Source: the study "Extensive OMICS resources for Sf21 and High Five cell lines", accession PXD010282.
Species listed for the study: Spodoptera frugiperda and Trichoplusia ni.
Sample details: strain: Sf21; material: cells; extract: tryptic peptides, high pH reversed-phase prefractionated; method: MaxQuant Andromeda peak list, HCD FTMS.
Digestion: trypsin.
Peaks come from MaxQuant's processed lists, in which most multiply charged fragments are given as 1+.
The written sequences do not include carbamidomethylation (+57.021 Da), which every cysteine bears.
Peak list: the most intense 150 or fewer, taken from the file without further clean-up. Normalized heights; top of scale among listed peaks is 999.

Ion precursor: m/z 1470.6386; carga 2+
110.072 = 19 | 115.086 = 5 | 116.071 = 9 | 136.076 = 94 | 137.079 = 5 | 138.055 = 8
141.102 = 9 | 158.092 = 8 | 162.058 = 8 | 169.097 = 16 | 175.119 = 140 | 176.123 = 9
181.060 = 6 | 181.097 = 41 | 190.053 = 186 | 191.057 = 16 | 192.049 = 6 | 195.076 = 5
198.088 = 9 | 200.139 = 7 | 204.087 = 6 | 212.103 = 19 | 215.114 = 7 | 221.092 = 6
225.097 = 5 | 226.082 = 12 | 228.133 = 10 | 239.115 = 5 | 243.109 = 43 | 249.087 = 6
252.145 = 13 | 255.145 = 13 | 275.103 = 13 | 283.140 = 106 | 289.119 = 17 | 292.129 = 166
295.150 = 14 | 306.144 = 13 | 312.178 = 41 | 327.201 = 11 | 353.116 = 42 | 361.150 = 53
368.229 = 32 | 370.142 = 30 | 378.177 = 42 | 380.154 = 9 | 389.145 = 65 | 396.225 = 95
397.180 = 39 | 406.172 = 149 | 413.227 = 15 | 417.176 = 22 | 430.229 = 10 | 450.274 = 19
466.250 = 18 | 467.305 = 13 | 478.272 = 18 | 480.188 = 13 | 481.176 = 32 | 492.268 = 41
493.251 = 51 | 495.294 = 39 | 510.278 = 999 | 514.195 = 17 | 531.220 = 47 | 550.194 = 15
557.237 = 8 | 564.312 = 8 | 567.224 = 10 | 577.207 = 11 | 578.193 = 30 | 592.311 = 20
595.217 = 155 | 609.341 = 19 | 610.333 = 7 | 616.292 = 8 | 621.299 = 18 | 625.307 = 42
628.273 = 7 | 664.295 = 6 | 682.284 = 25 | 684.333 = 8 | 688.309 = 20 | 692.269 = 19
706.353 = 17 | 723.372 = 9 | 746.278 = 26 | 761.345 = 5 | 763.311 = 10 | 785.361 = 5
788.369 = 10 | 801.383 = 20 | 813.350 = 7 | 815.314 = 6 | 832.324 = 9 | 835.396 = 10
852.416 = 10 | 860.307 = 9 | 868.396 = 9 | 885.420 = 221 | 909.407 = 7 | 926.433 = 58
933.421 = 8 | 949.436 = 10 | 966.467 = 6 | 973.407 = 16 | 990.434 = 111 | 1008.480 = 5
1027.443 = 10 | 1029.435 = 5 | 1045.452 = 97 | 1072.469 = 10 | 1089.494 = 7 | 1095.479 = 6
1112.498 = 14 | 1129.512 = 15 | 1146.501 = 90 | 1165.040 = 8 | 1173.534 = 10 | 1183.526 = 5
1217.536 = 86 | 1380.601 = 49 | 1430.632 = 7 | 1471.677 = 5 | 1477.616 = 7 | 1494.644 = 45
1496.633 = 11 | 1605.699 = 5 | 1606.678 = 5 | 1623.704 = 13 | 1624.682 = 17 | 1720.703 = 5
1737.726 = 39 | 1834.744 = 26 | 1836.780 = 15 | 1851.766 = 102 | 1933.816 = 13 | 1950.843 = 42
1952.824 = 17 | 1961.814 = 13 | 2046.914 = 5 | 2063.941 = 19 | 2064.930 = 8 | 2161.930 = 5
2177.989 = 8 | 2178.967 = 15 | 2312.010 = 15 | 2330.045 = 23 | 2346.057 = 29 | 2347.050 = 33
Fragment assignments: 175.119 is y1 +R | 312.178 is y2 +H | 413.227 is y3 +T | 510.278 is y4 +P | 625.307 is y5 +D | 788.369 is y6 +Y | 885.420 is y7 +P | 1045.452 is y8 +C | 1146.501 is y9 +T | 1217.536 is y10 +A | 1380.601 is y11 +Y | 1494.644 is y12 +N | 1737.726 is y14 +NE | 1851.766 is y15 +N | 1950.843 is y16 +V | 2063.941 is y17 +L | 2346.057 is y20 +PAN | 1173.534 is y20²⁺ | 190.053 is b1 +(+42.01)-M(+15.99) | 353.116 is b2 +Y | 481.176 is b3 +Q | 595.217 is b4 +N | 692.269 is b5 +P | 763.311 is b6 +A | 990.434 is b8 +NL | 1089.494 is b9 +V | 158.092 is y1-NH3 | 295.150 is y2-NH3 | 492.268 is y4-H2O | 493.251 is y4-NH3 | 868.396 is y7-NH3 | 1027.443 is y8-H2O | 1477.616 is y12-NH3 | 1720.703 is y14-NH3 | 1834.744 is y15-NH3 | 1933.816 is y16-NH3 | 2046.914 is y17-NH3 | 289.119 is b2-CH4SO | 417.176 is b3-CH4SO | 531.220 is b4-CH4SO | 577.207 is b4-H2O | 578.193 is b4-NH3 | 628.273 is b5-CH4SO | 746.278 is b6-NH3 | 813.350 is b7-CH4SO | 926.433 is b8-CH4SO | 973.407 is b8-NH3 | 1072.469 is b9-NH3 | 162.058 is a1 | 567.224 is a4 | 141.102 is internal PA-CO | 169.097 is internal PA | 200.139 is internal NL-CO | 212.103 is internal NP | 215.114 is internal QN-CO | 228.133 is internal NL | 239.115 is internal TH | 243.109 is internal QN | 283.140 is internal NPA | 292.129 is internal YQ | 327.201 is internal NLV | 396.225 is internal PANL | 397.180 is internal NPAN | 406.172 is internal YQN | 495.294 is internal PANLV | 110.072 is Imm-H | 136.076 is Imm-Y | 137.079 is Imm-Y+i | 176.123 is y1+i | 191.057 is b1+i | 2064.930 is y17+i | 2347.050 is y20+i
Peptide: (+42.01)-M(+15.99)YQNPANLVNNENYATCPYDPTHR
Match probability: 99%
Not ruled out: -
Mods: acetylation on the N-terminus and oxidation on M1; Molecular formula: C125H182N36O43S2; Monoisotopic mass: 2939.2603 Da; Error: +0.8 ppm; Explained intensity: 79%; Bond coverage: 22 of 23; Species: Spodoptera frugiperda; Measured neutral mass: 2939.263 Da; Order not shown by the fragments: N11-E12